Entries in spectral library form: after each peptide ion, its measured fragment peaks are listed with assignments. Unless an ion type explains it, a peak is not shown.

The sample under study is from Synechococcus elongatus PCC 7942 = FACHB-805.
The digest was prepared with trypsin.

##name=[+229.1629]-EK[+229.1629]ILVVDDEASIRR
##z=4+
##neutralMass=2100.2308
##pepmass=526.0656
112.09 [802] [imm R-NH3]
175.12 [3616] [y1]
230.17 [10000] [intact tag]
301.69 [2427] [y5^2+]
357.21 [922] [y6-H2O^2+]
358.74 [831] [b2^2+]
366.21 [3013] [y6^2+]
415.28 [1797] [b3^2+]
423.72 [1544] [y7^2+]
471.82 [2903] [b4^2+]
514.31 [1150] [y4-NH3]
521.36 [2660] [b5^2+]
585.35 [765] [y5-NH3]
628.41 [1535] [b7^2+]
685.92 [3008] [b8^2+]
750.44 [719] [b9^2+]
//
Estimated confidence: 99%

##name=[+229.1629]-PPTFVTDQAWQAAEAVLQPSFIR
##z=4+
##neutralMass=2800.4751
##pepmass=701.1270
120.08 [5332] [imm F]
143.08 [1172] [int. AA]
158.09 [972] [y1-NH3]
159.09 [6421] [imm W]
175.12 [3821] [y1]
200.10 [1030] [int. QA]
201.09 [2037] [int. AE]
201.12 [1033] [int. VT]
217.08 [917] [int. TD]
230.17 [5977] [intact tag]
242.15 [1439] [int. LQ]
271.18 [831] [y2-NH3]
272.12 [1738] [int. AAE]
315.14 [1453] [int. WQ]
332.16 [834] [int. PSF]
345.14 [1244] [int. TDQ]
386.18 [1035] [int. QAW]
507.31 [790] [b3-H2O]
522.30 [1692] [y4]
525.32 [2024] [b3]
602.33 [1096] [y5-NH3]
619.36 [10000] [y5]
644.40 [3005] [a4]
672.39 [7871] [b4]
729.40 [938] [y6-H2O]
730.39 [1498] [y6-NH3]
747.42 [3652] [y6]
771.46 [3462] [b5]
860.50 [3921] [y7]
872.51 [992] [b6]
959.57 [900] [y8]
987.54 [2979] [b7]
1030.60 [1200] [y9]
1115.60 [1372] [b8]
1186.63 [4304] [b9]
1301.72 [1140] [y12]
1372.71 [939] [b10]
//
Estimated confidence: 99%

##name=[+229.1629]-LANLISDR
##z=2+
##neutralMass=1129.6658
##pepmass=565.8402
112.09 [1068] [imm R-NH3]
158.09 [1679] [y1-NH3]
175.12 [7690] [y1]
230.17 [10000] [intact tag]
299.17 [506] [int. ANL]
315.26 [1461] [a1]
343.25 [1713] [b1]
360.15 [626] [y3-NH3]
414.29 [1126] [b2]
528.33 [2579] [b3]
613.42 [502] [a4]
641.42 [2856] [b4]
717.39 [520] [y6]
754.50 [690] [b5]
788.43 [1320] [y7]
956.56 [1159] [b7]
//
Estimated confidence: 99%